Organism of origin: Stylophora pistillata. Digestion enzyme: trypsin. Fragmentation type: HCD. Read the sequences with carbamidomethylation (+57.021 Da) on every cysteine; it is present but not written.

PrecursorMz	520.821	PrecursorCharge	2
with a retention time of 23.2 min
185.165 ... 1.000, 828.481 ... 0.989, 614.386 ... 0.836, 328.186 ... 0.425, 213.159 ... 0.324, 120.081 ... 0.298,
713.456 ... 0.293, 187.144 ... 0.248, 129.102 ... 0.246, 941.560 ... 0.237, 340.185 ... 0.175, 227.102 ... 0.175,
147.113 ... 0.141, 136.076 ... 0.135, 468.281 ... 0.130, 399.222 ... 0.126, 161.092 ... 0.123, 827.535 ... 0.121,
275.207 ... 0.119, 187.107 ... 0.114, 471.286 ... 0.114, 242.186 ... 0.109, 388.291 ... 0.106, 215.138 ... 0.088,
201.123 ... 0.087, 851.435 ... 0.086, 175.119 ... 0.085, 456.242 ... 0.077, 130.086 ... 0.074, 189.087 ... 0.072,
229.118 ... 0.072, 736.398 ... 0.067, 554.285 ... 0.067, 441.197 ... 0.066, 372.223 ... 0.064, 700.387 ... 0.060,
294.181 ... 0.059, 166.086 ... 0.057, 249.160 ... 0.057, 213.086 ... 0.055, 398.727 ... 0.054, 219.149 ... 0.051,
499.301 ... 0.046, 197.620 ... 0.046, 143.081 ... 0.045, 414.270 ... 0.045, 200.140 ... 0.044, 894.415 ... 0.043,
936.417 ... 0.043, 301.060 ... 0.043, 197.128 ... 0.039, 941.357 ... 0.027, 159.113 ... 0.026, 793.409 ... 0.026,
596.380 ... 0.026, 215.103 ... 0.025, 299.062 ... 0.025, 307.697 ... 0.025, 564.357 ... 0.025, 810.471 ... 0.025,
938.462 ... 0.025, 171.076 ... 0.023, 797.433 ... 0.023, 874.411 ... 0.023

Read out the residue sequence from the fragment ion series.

The uncharged mass of the precursor at m/z 520.821 (2+) is 1039.627 Da.

y ladder, starting at 19.018 for water plus a proton, read from the C-terminus:
y1 147.113: +128.095 = K
y2 275.207: +128.094 = K
y3 388.291: +113.084 = L/I
y5 614.386: +226.095 = a gap consistent with E + P
y6 713.456: +99.070 = V
y7 828.481: +115.025 = D
y8 941.560: +113.079 = L/I
Spacing between the final y ion and MH+: 99.07 = V

b series, N-terminal end first, starting from the mass of a proton (1.007):
b2 213.159: +212.152 = a gap consistent with L/I + V
b3 328.186: +115.027 = D

What the steps support is VLDV(226.095 Da)LKK; they leave the rest open. Read L as L or I.

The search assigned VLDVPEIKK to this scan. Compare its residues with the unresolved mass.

226.095 = PE (calculated 226.095)
Peptide mass: 1039.628 Da (calculated).

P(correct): 99%
Annotation: 129.102: y1-H2O | 130.086: y1-NH3 | 147.113: y1 | 185.165: a2 | 187.107: internal DV-CO | 197.128: internal VP | 201.123: internal LD-CO | 213.159: b2 | 215.103: internal DV | 227.102: internal PE | 229.118: internal LD | 242.186: internal IK | 275.207: y2 | 307.697: y5^2+ | 328.186: b3 | 340.185: internal PEI | 388.291: y3 | 441.197: internal DVPE | 468.281: internal PEIK | 471.286: y8^2+ | 596.380: y5-H2O | 614.386: y5 | 713.456: y6 | 810.471: y7-H2O | 828.481: y7 | 941.560: y8